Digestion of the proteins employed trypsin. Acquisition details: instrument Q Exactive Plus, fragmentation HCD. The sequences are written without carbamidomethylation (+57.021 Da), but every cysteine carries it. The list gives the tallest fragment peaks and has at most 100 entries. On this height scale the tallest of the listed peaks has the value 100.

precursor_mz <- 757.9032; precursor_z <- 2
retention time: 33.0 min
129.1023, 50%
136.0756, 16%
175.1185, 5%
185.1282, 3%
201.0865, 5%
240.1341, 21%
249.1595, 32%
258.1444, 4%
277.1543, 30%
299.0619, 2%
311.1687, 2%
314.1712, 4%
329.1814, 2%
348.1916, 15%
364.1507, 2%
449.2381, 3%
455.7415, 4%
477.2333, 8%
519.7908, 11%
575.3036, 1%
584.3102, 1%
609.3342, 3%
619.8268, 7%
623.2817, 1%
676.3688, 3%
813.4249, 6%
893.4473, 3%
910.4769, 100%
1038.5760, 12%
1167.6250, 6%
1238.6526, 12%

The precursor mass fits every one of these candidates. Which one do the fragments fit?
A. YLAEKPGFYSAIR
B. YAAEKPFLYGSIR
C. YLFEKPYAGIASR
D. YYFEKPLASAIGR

A, peptide YLAEKPGFYSAIR.

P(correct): 99%
Fragment annotation: 136.0756 [imm(Y)], 175.1185 [y1], 185.1282 [internal-LA], 201.0865 [internal-AE], 240.1341 [internal-EK-H2O], 249.1595 [a2], 258.1444 [internal-EK], 277.1543 [b2], 311.1687 [internal-AEK-H2O], 314.1712 [internal-LAE], 329.1814 [internal-AEK], 348.1916 [b3], 449.2381 [a4], 455.7415 [y8²⁺], 477.2333 [b4], 519.7908 [y9²⁺], 575.3036 [y10-H2O²⁺], 584.3102 [y10²⁺], 609.3342 [y5], 619.8268 [y11²⁺], 623.2817 [internal-PGFYSA], 676.3688 [y12²⁺], 813.4249 [y7], 893.4473 [y8-NH3], 910.4769 [y8], 1038.5760 [y9], 1238.6526 [y11]